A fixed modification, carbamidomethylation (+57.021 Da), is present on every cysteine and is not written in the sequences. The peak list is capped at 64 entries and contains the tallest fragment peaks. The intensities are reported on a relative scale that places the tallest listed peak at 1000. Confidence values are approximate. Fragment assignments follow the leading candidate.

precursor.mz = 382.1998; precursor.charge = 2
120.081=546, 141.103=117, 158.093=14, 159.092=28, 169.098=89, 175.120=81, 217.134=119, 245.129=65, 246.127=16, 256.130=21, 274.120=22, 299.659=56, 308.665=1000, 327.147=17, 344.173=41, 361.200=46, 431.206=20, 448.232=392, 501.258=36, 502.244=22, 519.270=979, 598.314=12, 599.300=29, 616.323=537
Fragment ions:
175.12,y1
361.20,y2
448.23,y3
519.27,y4
616.32,y5
308.67,y5++
245.13,b2
158.09,y1-NH3
344.17,y2-NH3
431.21,y3-NH3
501.26,y4-H2O
502.24,y4-NH3
598.31,y5-H2O
599.30,y5-NH3
299.66,y5-H2O++
217.13,a2
141.10,PA-CO internal
169.10,PA internal
246.13,SW-CO internal
256.13,PAS internal
274.12,SW internal
120.08,imm F
159.09,imm W
Proposed sequence: FPASWR (firm)
Modifications: none
Elemental formula: C37H50N10O8
Matched intensity: 100%
From protein: Bis(5'-adenosyl)-triphosphatase (FHIT, P49789)
Protein's organism: Homo sapiens

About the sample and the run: The sample material stems from Homo sapiens. Spectra were acquired by HCD fragmentation.